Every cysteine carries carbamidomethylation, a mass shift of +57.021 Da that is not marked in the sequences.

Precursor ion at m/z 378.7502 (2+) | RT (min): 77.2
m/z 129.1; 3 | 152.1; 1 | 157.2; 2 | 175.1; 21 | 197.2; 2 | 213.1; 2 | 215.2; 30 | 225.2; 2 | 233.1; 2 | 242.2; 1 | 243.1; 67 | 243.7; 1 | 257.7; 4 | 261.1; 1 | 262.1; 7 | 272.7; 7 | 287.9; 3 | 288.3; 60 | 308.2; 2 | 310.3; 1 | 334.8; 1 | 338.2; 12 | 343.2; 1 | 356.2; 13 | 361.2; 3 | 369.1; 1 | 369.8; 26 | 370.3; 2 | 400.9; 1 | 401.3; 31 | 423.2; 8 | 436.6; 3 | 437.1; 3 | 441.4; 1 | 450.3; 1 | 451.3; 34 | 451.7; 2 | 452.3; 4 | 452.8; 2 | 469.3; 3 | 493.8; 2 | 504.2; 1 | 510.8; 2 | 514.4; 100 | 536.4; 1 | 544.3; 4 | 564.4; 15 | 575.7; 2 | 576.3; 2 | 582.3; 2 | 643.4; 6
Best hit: KNIILVG
Estimated confidence: highly likely, 90%
Modifications: none
Formula: C35H65N9O9
Mass error: -6.2 ppm
Matched intensity: 81%
Source protein: Adenylate kinase active site lid domain-containing protein (AB1Y20_012175, A0AB34IQF8)
Protein positions: 15-21
Organism: Prymnesium parvum
Fragment ions:
175.1	y2+
215.2	a2+
225.2	b2-H2O+
243.1	b2+
288.3	y3+
338.2	b3-H2O+
356.2	b3+
369.8	parent-H2O++
401.3	y4+
451.3	b4-H2O+
469.3	b4+
514.4	y5+
564.4	b5-H2O+

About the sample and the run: Sample: Prymnesium parvum. Recorded for this sample: strain: 12B1; material: lyophilized cell pellet; extract: tryptic peptides (urea/SDS lysate). Digestion of the proteins employed trypsin. The peptide ions were fragmented by CID; the mass spectrometer was Orbitrap Fusion. The fragment scans are low resolution (about ±0.5 m/z).